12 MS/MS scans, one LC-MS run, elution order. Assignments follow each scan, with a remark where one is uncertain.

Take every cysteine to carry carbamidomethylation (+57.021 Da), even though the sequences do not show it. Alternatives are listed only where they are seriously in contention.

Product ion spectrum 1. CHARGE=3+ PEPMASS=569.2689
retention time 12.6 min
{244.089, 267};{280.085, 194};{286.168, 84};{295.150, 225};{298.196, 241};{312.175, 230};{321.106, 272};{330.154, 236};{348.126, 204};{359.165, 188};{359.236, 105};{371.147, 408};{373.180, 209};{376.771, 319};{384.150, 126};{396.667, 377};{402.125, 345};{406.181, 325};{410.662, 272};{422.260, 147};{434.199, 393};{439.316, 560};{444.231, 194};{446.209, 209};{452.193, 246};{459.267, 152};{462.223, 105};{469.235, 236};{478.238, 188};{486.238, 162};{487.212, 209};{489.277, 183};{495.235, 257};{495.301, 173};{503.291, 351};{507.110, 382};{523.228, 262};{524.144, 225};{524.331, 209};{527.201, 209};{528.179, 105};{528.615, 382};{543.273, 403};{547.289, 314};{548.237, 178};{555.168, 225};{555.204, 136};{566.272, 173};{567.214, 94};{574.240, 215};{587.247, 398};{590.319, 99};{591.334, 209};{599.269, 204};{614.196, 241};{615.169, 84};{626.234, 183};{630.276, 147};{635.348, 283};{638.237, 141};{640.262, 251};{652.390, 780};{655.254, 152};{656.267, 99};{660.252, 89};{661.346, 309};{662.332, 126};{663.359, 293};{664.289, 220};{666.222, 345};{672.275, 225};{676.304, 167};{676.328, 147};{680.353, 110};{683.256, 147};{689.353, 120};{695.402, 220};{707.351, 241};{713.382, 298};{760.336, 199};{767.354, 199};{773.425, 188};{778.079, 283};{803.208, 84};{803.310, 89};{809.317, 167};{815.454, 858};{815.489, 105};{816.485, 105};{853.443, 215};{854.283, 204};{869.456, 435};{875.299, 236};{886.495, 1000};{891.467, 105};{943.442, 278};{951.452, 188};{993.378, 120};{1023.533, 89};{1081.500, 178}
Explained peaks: 312.175 is y2, 524.331 is y4, 652.390 is y5, 815.454 is y6, 886.495 is y7, 452.193 is b4, 523.228 is b5, 683.256 is b6, 410.662 is b7^2+, 295.150 is y2-NH3, 869.456 is y7-NH3, 676.328 is y11-H2O^2+, 666.222 is b6-NH3, 495.235 is a5
Best match: HQADACHAYQIVHR (prob. 99%)
Matched intensity: 23%
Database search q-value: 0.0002

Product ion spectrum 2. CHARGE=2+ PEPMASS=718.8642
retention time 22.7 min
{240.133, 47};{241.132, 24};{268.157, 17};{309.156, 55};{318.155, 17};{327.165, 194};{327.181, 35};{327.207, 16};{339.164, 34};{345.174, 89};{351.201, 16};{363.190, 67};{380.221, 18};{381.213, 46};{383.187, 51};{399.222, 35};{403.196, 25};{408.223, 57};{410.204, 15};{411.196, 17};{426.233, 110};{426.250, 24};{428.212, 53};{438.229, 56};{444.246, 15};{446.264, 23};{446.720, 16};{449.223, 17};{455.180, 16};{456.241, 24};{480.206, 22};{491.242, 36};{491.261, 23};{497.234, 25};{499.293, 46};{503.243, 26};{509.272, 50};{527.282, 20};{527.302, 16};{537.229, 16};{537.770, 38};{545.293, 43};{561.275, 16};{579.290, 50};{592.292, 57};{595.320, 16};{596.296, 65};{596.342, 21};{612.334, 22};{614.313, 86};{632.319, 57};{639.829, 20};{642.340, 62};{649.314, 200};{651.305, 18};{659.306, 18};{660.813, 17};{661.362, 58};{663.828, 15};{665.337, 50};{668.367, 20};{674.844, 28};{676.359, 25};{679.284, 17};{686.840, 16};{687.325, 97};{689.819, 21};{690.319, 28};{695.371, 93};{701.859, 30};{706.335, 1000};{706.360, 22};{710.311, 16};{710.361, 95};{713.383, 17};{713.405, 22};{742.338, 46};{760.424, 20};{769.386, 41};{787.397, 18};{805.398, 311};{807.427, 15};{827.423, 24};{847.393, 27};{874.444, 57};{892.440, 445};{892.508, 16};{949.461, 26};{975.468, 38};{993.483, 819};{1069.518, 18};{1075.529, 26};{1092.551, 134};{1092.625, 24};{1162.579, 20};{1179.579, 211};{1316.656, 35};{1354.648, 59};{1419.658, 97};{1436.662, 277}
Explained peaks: 363.190 is y3, 491.242 is y4, 592.292 is y5, 649.314 is y6, 706.335 is y7, 805.398 is y8, 892.440 is y9, 446.720 is y9^2+, 993.483 is y10, 1092.551 is y11, 1179.579 is y12, 639.829 is y13^2+, 345.174 is b4, 444.246 is b5, 545.293 is b6, 632.319 is b7, 787.397 is y8-H2O, 975.468 is y10-H2O, 1075.529 is y11-NH3, 537.770 is y11-H2O^2+, 1162.579 is y12-NH3, 674.844 is y14-NH3^2+, 240.133 is b3-H2O, 327.165 is b4-H2O, 426.233 is b5-H2O, 527.282 is b6-H2O, 614.313 is b7-H2O, 713.383 is b8-H2O, 827.423 is b10-H2O, 710.361 is precursor-NH3^2+
Best match: ASVSVTSVGGTQESK (prob. 99%)
Matched intensity: 63%
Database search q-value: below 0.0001

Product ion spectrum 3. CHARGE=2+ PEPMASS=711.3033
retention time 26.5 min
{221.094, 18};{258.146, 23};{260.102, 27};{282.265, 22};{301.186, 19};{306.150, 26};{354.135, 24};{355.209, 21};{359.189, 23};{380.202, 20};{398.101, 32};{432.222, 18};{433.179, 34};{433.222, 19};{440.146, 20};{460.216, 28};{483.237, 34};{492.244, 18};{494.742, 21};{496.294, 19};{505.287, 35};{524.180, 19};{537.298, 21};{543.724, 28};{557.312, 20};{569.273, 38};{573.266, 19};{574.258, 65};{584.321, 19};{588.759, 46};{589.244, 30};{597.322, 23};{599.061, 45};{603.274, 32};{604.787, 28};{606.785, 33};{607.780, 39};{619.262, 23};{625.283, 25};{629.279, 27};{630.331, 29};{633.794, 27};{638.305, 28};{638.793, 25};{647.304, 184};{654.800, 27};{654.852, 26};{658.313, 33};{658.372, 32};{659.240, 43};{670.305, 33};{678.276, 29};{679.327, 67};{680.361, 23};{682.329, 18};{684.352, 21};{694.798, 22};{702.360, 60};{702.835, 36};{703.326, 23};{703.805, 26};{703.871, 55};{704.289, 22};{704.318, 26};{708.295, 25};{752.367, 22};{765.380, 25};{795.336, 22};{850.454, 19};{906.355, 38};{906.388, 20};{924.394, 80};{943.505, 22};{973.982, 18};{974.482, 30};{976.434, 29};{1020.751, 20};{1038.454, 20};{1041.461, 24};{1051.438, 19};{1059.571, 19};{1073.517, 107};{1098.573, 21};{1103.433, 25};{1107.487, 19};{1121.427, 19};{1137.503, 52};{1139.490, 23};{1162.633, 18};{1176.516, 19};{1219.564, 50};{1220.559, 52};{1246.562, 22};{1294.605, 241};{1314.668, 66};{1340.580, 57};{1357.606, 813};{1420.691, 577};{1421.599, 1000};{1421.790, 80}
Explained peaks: 301.186 is y3, 432.222 is y4, 924.394 is y8, 1038.454 is y9, 1137.503 is y10, 1121.427 is b9, 906.388 is y8-H2O, 1103.433 is b9-H2O, 1421.599 is precursor
Best match: HM(ox)VNVDM(ox)MMGPK (prob. 50%); else HM(ox)VNVDMM(ox)MGPK (prob. 30%); else HM(ox)VNVDMMM(ox)GPK (prob. 10%)

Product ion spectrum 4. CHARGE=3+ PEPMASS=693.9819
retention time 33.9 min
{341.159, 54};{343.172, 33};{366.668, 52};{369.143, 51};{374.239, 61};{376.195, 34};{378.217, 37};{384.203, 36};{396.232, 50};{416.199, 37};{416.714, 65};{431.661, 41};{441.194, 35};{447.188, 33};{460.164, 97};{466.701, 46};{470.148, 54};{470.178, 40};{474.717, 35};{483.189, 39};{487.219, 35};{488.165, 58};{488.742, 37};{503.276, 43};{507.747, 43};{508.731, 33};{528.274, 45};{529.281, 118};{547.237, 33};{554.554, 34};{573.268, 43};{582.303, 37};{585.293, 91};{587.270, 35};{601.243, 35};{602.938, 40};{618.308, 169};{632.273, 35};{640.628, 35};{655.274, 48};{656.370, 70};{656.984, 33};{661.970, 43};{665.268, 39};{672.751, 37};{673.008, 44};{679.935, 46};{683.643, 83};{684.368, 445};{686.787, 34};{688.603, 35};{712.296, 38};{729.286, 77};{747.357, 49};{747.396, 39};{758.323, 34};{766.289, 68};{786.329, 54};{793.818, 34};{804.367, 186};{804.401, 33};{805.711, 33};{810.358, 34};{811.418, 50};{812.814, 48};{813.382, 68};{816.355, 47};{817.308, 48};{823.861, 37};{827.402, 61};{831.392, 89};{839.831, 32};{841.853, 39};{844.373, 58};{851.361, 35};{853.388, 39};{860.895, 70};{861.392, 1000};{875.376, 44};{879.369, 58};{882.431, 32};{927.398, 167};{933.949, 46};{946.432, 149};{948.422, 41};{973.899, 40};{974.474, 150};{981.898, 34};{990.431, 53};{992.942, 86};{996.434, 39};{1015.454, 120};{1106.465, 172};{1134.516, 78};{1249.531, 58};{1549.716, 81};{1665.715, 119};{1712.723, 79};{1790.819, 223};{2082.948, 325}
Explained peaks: 374.239 is y3, 503.276 is y4, 618.308 is y5, 747.357 is y6, 804.367 is y7, 861.392 is y8, 974.474 is y9, 1134.516 is y10, 1249.531 is y11, 528.274 is b5, 585.293 is b6, 684.368 is b7, 831.392 is b8, 416.199 is b8^2+, 946.432 is b9, 1106.465 is b10, 844.373 is y8-NH3, 813.382 is b8-H2O, 882.431 is b9-CH4SO, 656.370 is a7
Best match: KAVNDGVM(ox)DCLGGEDEINK (prob. 99%)
Matched intensity: 41%
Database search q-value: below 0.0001

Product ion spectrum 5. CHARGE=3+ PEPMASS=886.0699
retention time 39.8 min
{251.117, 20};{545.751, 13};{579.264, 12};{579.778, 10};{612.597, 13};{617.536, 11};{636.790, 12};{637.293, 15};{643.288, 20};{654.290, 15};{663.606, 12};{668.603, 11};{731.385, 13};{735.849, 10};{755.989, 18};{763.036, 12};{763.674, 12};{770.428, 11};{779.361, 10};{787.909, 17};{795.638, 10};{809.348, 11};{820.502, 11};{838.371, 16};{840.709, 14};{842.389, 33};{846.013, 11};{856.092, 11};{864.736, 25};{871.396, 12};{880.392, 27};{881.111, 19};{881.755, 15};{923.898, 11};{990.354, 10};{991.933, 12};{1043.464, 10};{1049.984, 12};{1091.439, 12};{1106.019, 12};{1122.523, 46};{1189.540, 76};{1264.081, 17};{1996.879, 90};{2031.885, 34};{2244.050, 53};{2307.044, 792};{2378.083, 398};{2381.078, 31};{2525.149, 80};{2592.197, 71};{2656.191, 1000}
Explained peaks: 731.385 is y7, 579.264 is y10^2+, 1996.879 is y17, 2307.044 is y20, 2378.083 is y21, 1189.540 is y21^2+, 2525.149 is y22, 842.389 is y22^3+, 643.288 is b6-NH3, 251.117 is a2, 864.736 is precursor-CH4SO^3+, 880.392 is precursor-NH3^3+, 2656.191 is precursor
Best match: MFAPNVDQM(ox)HVVNHCEGTPTVEK (prob. 90%)
Matched intensity: 80%
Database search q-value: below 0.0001

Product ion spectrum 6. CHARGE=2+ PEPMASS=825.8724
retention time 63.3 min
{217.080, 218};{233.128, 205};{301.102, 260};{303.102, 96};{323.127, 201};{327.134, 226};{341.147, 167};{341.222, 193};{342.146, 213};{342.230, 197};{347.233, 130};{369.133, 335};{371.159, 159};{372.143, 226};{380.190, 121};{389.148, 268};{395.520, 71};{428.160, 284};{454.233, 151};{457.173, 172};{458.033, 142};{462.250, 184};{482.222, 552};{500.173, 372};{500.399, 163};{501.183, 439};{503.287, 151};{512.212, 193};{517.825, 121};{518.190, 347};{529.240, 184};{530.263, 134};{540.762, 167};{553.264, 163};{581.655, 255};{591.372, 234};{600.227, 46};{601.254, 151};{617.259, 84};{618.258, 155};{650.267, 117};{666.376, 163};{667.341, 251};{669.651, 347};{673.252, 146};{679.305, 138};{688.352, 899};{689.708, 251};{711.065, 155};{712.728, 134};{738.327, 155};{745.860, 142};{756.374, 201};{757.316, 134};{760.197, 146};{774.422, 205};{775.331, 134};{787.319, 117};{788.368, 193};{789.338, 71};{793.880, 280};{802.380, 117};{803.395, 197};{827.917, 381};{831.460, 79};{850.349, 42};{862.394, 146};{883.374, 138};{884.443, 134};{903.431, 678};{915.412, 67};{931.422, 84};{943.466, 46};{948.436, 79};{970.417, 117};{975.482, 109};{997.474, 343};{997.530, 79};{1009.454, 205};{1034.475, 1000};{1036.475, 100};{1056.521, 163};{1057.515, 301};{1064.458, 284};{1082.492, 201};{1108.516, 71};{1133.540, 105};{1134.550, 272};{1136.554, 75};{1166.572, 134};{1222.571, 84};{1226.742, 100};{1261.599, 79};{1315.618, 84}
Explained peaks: 347.233 is y3, 462.250 is y4, 688.352 is y6, 802.380 is y7, 903.431 is y8, 1034.475 is y9, 1133.540 is y10, 1261.599 is y11, 303.102 is b2, 518.190 is b4, 617.259 is b5, 500.173 is b4-H2O, 600.227 is b5-NH3
Best match: (ac)-MESQVMTNPEDISK (prob. 99%)
Matched intensity: 22%
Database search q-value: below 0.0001

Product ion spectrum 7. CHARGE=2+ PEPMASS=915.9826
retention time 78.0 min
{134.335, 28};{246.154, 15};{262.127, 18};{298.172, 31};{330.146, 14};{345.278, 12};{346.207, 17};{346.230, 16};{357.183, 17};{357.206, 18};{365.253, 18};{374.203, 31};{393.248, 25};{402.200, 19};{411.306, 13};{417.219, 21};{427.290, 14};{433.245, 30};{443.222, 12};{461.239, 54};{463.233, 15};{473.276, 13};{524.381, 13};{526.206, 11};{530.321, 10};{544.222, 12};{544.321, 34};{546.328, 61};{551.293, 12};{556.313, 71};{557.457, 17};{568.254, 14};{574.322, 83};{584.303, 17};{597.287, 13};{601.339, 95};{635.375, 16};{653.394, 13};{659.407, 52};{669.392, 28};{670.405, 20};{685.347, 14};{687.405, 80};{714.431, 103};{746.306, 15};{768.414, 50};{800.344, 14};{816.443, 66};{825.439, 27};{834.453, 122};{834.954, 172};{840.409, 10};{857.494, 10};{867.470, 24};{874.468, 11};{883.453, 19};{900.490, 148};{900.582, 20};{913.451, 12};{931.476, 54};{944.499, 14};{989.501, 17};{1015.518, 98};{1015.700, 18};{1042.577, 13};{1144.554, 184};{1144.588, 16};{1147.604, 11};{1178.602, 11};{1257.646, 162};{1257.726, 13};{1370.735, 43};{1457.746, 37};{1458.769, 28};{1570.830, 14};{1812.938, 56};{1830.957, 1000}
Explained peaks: 246.154 is y2, 473.276 is y4, 544.321 is y5, 601.339 is y6, 714.431 is y7, 900.490 is y9, 1015.518 is y10, 1144.554 is y11, 1257.646 is y12, 1370.735 is y13, 1457.746 is y14, 1570.830 is y15, 834.453 is y16^2+, 374.203 is b3, 461.239 is b4, 574.322 is b5, 687.405 is b6, 816.443 is b7, 931.476 is b8, 883.453 is y9-NH3, 825.439 is y16-H2O^2+, 443.222 is b4-H2O, 556.313 is b5-H2O, 669.392 is b6-H2O, 913.451 is b8-H2O, 346.207 is a3, 433.245 is a4, 546.328 is a5, 659.407 is a6, 1830.957 is precursor, 427.290 is internal LSLL, 834.954 is y16^2+ M+1
Best match: YPLSLLEDGELGAQVAR (prob. 99%)
Matched intensity: 79%
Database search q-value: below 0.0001

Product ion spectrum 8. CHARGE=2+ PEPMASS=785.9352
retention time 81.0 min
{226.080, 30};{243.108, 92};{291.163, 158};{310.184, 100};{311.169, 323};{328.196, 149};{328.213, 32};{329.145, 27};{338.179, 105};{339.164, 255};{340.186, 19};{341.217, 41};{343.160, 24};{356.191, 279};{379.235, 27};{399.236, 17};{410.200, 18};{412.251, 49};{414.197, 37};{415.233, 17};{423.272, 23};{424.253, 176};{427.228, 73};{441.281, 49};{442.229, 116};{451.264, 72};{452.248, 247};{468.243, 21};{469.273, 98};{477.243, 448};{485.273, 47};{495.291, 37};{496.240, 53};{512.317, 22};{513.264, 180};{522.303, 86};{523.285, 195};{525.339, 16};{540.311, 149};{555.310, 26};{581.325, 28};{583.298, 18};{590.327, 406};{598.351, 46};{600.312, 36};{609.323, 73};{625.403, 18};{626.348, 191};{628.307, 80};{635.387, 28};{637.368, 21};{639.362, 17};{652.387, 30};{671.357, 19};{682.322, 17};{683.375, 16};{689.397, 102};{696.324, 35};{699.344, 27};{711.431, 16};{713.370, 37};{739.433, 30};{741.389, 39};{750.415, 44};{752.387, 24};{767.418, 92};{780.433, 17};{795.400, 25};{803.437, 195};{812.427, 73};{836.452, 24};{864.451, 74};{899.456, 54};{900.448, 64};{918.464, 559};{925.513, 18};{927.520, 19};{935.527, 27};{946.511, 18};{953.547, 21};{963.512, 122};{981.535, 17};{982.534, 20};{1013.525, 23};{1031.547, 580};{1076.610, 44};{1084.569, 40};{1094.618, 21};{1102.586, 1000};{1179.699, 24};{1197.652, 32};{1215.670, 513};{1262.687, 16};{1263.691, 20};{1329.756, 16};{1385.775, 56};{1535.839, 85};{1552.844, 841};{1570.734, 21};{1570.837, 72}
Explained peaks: 291.163 is y3, 477.243 is y4, 590.327 is y5, 689.397 is y6, 803.437 is y7, 918.464 is y8, 1031.547 is y9, 1102.586 is y10, 1215.670 is y11, 1385.775 is y13, 243.108 is b3, 356.191 is b4, 469.273 is b5, 540.311 is b6, 981.535 is b10, 1094.618 is b11, 900.448 is y8-H2O, 1084.569 is y10-H2O, 1197.652 is y11-H2O, 226.080 is b3-NH3, 338.179 is b4-H2O, 339.164 is b4-NH3, 451.264 is b5-H2O, 452.248 is b5-NH3, 522.303 is b6-H2O, 523.285 is b6-NH3, 635.387 is b7-H2O, 750.415 is b8-H2O, 864.451 is b9-H2O, 963.512 is b10-H2O, 1076.610 is b11-H2O, 1262.687 is b12-H2O, 328.196 is a4, 441.281 is a5, 512.317 is a6, 329.145 is internal DNV, 341.217 is internal GGII, 343.160 is internal IDN, 399.236 is internal VLW, 414.197 is internal AIDN, 442.229 is internal IDNV, 982.534 is b10 M+1, 1263.691 is b12-H2O M+1
Best match: QGGIIAIDNVLWSGK (prob. 99%)
Matched intensity: 65%
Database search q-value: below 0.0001

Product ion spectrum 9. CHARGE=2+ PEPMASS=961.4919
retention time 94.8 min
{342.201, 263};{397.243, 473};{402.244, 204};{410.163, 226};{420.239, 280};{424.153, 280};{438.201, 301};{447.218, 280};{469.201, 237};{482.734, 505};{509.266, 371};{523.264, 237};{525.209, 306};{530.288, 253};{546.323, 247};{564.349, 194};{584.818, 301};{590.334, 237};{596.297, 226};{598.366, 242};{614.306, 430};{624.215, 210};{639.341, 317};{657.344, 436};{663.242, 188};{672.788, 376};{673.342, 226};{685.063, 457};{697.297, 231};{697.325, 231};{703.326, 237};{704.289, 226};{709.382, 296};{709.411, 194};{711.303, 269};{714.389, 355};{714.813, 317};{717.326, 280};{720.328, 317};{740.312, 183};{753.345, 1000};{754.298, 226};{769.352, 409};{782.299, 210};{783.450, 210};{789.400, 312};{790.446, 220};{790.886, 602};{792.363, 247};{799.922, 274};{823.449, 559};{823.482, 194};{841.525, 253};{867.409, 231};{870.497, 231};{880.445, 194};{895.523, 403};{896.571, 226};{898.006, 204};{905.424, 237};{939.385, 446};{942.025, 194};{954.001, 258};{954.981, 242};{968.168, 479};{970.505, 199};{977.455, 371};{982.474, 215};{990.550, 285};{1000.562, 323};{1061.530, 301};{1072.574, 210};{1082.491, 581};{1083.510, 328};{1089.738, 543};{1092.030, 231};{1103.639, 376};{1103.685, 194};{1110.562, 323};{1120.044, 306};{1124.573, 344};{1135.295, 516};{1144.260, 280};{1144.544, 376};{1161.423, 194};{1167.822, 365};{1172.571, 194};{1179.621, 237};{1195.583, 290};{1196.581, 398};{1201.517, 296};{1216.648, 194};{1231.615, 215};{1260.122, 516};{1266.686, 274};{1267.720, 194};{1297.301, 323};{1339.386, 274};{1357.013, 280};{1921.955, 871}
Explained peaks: 509.266 is y5, 753.345 is y7, 1082.491 is y10, 1195.583 is y11, 790.886 is y15^2+, 342.201 is b3, 614.306 is b6, 977.455 is y9-H2O, 703.326 is y13-NH3^2+, 596.297 is b6-H2O, 709.382 is b7-H2O, 823.449 is b8-NH3, 1921.955 is precursor, 1196.581 is y11 M+1
Best match: IDLTGNLISEIEDGAFSK (prob. 90%)
Matched intensity: 21%
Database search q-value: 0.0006

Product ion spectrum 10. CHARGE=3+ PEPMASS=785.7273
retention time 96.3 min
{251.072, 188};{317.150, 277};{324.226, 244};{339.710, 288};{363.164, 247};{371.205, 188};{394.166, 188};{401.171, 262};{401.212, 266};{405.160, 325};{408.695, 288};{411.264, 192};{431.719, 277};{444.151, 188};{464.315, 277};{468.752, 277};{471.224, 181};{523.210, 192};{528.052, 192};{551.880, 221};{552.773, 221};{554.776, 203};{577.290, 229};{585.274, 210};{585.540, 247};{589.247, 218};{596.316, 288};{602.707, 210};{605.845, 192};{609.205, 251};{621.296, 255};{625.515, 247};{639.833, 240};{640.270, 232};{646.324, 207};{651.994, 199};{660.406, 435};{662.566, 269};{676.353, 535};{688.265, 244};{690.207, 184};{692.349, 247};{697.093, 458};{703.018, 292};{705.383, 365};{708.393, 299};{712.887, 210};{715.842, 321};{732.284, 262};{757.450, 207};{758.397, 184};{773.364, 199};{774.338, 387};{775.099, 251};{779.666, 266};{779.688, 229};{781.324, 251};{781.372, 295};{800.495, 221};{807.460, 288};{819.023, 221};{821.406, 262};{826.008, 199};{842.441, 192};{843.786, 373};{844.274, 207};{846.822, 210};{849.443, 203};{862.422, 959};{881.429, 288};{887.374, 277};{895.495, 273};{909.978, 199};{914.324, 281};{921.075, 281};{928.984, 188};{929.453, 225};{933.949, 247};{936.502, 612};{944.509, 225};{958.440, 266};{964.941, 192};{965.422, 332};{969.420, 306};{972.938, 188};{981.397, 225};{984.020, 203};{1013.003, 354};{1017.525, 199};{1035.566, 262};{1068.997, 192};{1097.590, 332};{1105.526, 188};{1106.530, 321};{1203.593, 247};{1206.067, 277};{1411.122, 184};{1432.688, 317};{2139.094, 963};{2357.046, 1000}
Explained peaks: 577.290 is y5, 676.353 is y6, 862.422 is y7, 431.719 is y7^2+, 552.773 is y9^2+, 1203.593 is y10, 2139.094 is y19, 708.393 is b7, 928.984 is y16-NH3^2+, 1013.003 is y18-NH3^2+
Best match: SEPAPLISVEEVNQWVEEATK (prob. 90%)
Matched intensity: 15%
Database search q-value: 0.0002

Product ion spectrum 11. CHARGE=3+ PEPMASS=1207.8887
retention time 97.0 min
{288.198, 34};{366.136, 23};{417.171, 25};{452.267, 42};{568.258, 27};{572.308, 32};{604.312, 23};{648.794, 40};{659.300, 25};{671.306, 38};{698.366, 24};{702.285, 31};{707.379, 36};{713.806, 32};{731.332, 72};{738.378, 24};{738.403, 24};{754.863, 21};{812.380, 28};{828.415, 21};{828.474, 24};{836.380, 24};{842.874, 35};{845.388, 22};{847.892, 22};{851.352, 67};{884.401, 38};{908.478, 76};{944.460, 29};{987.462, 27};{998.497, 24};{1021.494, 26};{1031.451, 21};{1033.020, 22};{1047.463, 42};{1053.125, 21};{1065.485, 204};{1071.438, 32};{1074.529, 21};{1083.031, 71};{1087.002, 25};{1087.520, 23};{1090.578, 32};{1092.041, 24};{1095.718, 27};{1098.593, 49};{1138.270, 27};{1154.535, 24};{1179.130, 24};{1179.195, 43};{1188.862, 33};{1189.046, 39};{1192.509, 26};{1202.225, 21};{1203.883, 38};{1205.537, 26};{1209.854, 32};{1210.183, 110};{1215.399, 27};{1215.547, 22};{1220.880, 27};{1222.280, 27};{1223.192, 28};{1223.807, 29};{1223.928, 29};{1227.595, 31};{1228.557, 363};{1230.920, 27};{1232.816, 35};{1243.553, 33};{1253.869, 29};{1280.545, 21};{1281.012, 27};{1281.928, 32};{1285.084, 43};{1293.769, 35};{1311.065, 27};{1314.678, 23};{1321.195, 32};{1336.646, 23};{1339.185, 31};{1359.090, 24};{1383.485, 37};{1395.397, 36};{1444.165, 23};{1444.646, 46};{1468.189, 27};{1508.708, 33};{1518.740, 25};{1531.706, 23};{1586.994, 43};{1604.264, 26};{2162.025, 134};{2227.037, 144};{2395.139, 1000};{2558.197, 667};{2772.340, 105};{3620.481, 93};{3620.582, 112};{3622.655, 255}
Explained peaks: 288.198 is y2, 738.378 is y6, 908.478 is y8, 1154.535 is y10, 731.332 is y12^2+, 2227.037 is y20, 2395.139 is y22, 2558.197 is y23, 2772.340 is y25, 1468.189 is y26^2+, 417.171 is b5, 1021.494 is y9-H2O, 648.794 is y11-H2O^2+, 1444.646 is y12-NH3, 836.380 is y14-NH3^2+, 1189.046 is y22-H2O^2+, 1508.708 is y27-H2O^2+, 1047.463 is b11-NH3, 1531.706 is b16-H2O, 1202.225 is precursor-NH3^3+
Best match: SGSGQNGVYTIYPAGPTSPVQVFCDMGLESAYLR (prob. 90%)
Matched intensity: 42%
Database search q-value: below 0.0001

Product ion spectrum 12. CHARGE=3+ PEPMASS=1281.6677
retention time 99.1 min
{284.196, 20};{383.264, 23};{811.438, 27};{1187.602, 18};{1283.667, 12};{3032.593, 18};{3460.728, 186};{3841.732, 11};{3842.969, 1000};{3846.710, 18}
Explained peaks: 3460.728 is y31, 284.196 is b3, 383.264 is b4, 811.438 is b8, 3842.969 is precursor
Best match: LAVVPEMAPVVQVLVYSM(ox)LPSETVIAHSMNFPTEK (prob. 35%); else LAVVPEMAPVVQVLVYSMLPSETVIAHSM(ox)NFPTEK (prob. 25%)

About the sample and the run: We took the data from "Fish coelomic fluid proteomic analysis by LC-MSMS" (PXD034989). Protein cleavage by trypsin. Instrument of acquisition: timsTOF Pro.